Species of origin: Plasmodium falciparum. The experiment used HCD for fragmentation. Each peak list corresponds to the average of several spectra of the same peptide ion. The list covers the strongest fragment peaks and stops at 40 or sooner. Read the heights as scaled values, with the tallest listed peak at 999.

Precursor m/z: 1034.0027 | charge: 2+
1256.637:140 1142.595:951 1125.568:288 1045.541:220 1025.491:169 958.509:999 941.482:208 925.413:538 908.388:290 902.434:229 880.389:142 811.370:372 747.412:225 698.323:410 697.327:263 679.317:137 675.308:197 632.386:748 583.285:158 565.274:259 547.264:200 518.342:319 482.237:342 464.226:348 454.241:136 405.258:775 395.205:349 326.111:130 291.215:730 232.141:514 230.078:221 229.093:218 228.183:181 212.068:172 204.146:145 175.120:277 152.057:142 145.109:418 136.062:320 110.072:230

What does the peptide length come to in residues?
Residues: 16.

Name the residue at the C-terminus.
Lysine, symbol K.

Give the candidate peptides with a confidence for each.
(itraq4)-SYSTNNNPSPNDNLNK(itraq4)
Estimated confidence: 0.99
Close rivals: nothing close

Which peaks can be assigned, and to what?
145.109 whole tag | 204.146 a1 | 229.093 internal NN | 230.078 internal ND | 232.141 b1 | 291.215 y1 | 395.205 b2 | 405.258 y2 | 454.241 a3 | 464.226 b3-H2O | 482.237 b3 | 518.342 y3 | 565.274 b4-H2O | 583.285 b4 | 632.386 y4 | 679.317 b5-H2O | 697.327 b5 | 747.412 y5 | 811.370 b6 | 908.388 b7-NH3 | 925.413 b7 | 941.482 y7-NH3 | 958.509 y7 | 1025.491 p-NH3++ | 1045.541 y8 | 1125.568 y9-NH3 | 1142.595 y9 | 1256.637 y10

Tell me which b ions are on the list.
b1, b2, b3, b4, b5, b6 and b7.

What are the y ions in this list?
y1, y2, y3, y4, y5, y7, y8, y9 and y10.